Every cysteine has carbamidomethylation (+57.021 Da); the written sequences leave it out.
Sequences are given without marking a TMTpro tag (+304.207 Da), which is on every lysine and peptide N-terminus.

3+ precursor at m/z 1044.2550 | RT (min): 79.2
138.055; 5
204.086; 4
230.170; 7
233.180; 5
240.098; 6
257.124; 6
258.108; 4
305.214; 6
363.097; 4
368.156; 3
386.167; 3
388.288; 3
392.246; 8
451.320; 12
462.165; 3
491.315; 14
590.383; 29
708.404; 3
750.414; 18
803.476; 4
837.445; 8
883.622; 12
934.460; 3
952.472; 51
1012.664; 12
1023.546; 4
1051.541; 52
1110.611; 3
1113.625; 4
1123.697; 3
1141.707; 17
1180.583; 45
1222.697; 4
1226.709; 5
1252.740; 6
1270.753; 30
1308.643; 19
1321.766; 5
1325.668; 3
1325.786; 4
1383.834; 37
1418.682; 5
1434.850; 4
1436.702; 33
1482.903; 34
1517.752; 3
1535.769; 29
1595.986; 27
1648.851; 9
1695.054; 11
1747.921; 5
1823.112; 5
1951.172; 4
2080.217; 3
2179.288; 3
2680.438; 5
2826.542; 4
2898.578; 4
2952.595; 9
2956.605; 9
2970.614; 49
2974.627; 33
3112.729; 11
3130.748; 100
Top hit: SVVCSDVEQQVIVIEEEKK 0.99
Mass error: +0.6 ppm
Matched intensity: 79%
Source protein: Probable ATP-dependent RNA helicase DDX46 (Ddx46, Q62780)
Residues whose order the peaks leave open: none
Identified fragments:
* 451.32 = y1
* 883.62 = y2
* 1012.66 = y3
* 1141.71 = y4
* 1270.75 = y5
* 1383.83 = y6
* 1482.90 = y7
* 1595.99 = y8
* 1695.05 = y9
* 1823.11 = y10
* 1951.17 = y11
* 2080.22 = y12
* 2179.29 = y13
* 392.25 = b1
* 491.32 = b2
* 590.38 = b3
* 750.41 = b4
* 837.45 = b5
* 952.47 = b6
* 1051.54 = b7
* 1180.58 = b8
* 1308.64 = b9
* 1436.70 = b10
* 1535.77 = b11
* 1648.85 = b12
* 1747.92 = b13
* 2680.44 = b18
* 1123.70 = y4-H2O
* 1252.74 = y5-H2O
* 934.46 = b6-H2O
* 1418.68 = b10-H2O
* 1517.75 = b11-H2O
* 1023.55 = a7
* 3130.75 = parent
* 240.10 = int. EQ-H2O
* 257.12 = int. QQ
* 258.11 = int. EQ
* 363.10 = int. CSD
* 368.16 = int. EQQ-H2O
* 386.17 = int. EQQ
* 462.17 = int. VCSD
* 305.21 = intact tag

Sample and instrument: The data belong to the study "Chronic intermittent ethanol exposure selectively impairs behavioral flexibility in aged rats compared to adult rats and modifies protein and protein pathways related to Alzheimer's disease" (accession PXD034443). This sample is of Rattus norvegicus origin. Experimental condition: material: hippocampus; time: aged (70 weeks old at start); tmt mix: ethanol gavage and water gavage rats; fraction: 20. The protease used was trypsin. The data come from Q Exactive HF.